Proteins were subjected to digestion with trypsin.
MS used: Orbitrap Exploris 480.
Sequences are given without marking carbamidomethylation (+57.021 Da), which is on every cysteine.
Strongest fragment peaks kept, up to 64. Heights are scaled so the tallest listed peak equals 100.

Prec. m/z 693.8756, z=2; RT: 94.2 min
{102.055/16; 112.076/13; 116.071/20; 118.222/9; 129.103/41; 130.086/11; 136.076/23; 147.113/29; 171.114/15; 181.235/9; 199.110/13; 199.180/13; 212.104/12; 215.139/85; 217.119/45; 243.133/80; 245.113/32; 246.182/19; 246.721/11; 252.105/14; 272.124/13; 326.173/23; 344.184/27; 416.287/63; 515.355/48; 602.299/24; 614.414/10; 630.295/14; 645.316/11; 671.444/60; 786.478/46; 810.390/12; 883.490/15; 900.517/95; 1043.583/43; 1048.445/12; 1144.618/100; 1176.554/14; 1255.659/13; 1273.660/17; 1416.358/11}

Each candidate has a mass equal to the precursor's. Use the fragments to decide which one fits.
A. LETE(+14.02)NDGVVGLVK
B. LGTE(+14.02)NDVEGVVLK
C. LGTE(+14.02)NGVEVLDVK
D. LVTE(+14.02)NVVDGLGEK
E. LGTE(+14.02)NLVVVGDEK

LETE(+14.02)NDGVVGLVK, choice A. b and y ions matched to peaks: 13 for A, 4 for B, 4 for C, 2 for D and 3 for E.

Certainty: strong
Matched peaks: {"imm E": 102.055, "y1-18": 129.103, "y1-17": 130.086, "y1": 147.113, "int GL": 171.114, "a2": 215.139, "int TE(+14.02)-28": 217.119, "b2": 243.133, "int TE(+14.02)": 245.113, "y2": 246.182, "int DGV": 272.124, "b3-18": 326.173, "b3": 344.184, "y4": 416.287, "y5": 515.355, "y6": 614.414, "y7": 671.444, "y8": 786.478, "y9-17": 883.490, "y9": 900.517, "y10": 1043.583, "y11": 1144.618, "y12-18": 1255.659, "y12": 1273.660}